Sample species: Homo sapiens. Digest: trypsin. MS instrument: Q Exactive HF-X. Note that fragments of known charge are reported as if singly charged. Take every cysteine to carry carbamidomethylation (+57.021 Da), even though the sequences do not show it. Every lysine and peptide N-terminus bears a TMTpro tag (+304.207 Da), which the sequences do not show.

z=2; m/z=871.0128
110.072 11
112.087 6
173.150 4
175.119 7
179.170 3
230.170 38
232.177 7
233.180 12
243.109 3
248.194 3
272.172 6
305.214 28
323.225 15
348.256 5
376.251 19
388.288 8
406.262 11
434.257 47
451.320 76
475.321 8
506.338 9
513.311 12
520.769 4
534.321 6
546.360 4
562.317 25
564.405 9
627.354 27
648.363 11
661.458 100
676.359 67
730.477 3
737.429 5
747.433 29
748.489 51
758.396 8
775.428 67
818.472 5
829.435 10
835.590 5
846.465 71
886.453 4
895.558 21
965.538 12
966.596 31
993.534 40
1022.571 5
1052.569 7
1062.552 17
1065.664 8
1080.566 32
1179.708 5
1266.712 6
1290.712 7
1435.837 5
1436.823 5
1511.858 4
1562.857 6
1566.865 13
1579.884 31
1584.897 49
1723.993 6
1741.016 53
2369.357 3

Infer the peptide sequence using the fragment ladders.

With a charge of 2+, the precursor at m/z 871.0128 amounts to 1740.011 Da as a neutral molecule.

y series, read from the C-terminus, beginning at water plus a proton (19.018):
y1 451.320: +432.302 = K(+304.21)
y2 564.405: +113.085 = L/I
y3 661.458: +97.053 = P
y4 748.489: +87.031 = S
y5 895.558: +147.069 = F
y6 966.596: +71.038 = A
y7 1065.664: +99.068 = V
y8 1179.708: +114.044 = N
The whole peptide (MH+) lies 561.31 above the last y ion, matching a mass that would fit A + W, or C(+57.02) + P, or E + Q, after taking off the terminal +304.21

The b series goes from the N-terminus, and its starting value is a proton (1.007):
b1 434.257: +433.250 = E with the terminal +304.21
b2 562.317: +128.060 = Q
b3 676.359: +114.042 = N
b4 775.428: +99.069 = V
b5 846.465: +71.037 = A
b6 993.534: +147.069 = F
b7 1080.566: +87.032 = S
b9 1290.712: +210.146 = a mass that would fit L/I + P
Subtracting water and the last b ion from MH+: 432.30 = K(+304.21)

This spectrum was matched to EQNVAFSPLK, which has a computed mass of 1740.007 Da. These steps cannot tell L from I.

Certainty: 99%
Annotation: 451.320 y1, 564.405 y2, 661.458 y3, 748.489 y4, 895.558 y5, 966.596 y6, 1065.664 y7, 1179.708 y8, 434.257 b1, 562.317 b2, 676.359 b3, 775.428 b4, 846.465 b5, 993.534 b6, 1080.566 b7, 1290.712 b9, 730.477 y4-H2O, 758.396 b4-NH3, 829.435 b5-NH3, 1062.552 b7-H2O, 406.262 a1, 534.321 a2, 648.363 a3, 747.433 a4, 818.472 a5, 965.538 a6, 1052.569 a7, 1741.016 precursor, 243.109 QN internal, 305.214 tag ion